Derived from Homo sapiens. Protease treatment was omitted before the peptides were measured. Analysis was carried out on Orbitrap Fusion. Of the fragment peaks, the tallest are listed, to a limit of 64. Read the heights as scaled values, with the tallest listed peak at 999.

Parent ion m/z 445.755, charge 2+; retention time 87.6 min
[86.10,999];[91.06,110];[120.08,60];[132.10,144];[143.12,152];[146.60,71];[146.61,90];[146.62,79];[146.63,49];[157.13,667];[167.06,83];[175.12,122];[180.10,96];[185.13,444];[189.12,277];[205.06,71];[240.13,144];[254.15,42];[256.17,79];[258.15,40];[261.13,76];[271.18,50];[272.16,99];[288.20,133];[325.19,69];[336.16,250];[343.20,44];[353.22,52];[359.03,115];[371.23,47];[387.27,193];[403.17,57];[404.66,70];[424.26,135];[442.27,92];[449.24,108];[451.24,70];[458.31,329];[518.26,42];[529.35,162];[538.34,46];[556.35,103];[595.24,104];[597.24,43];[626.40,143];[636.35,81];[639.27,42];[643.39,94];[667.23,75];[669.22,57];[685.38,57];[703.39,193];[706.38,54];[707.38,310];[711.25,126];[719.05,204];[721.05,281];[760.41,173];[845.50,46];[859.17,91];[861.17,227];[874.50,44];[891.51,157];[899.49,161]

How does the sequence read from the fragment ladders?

The 2+ precursor at m/z 445.755 corresponds to a neutral mass of 889.495 Da.

From the C-terminus, the y series, with water plus one proton (19.018) as its origin:
y1 132.10: +113.08 = L/I
y2 189.12: +57.02 = G
y3 336.16: +147.04 = M(+15.99)
y4 449.24: +113.08 = L/I
y? 706.38: +257.14 = a gap (could be E + K, or R + T, in either order)
What remains between the final y ion and the whole peptide (MH+)? 184.12 = a gap (could be A + L/I, in either order)

b ladder (N-terminus first), start = proton (1.007):
b2 185.13: +184.12 = a gap (could be A + L/I, in either order)
b3 256.17: +71.04 = A
b4 343.20: +87.03 = S
b5 442.27: +99.07 = V

That gives [184.12 Da]ASVLM(ox)GL; these steps do not settle the rest. L = Leu or Ile.

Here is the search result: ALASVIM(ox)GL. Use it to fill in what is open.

184.12: AL, 184.121 by calculation
Total: 889.494 Da calculated, 889.495 Da from the precursor.

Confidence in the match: 99%
Fragment annotation:
132.10	y1
189.12	y2
336.16	y3
449.24	y4
706.38	y7
185.13	b2
256.17	b3
343.20	b4
442.27	b5
272.16	y3-CH4SO
325.19	b4-H2O
424.26	b5-H2O
157.13	a2
240.13	internal-ASV-H2O
258.15	internal-ASV
371.23	internal-LASV
86.10	L/I immonium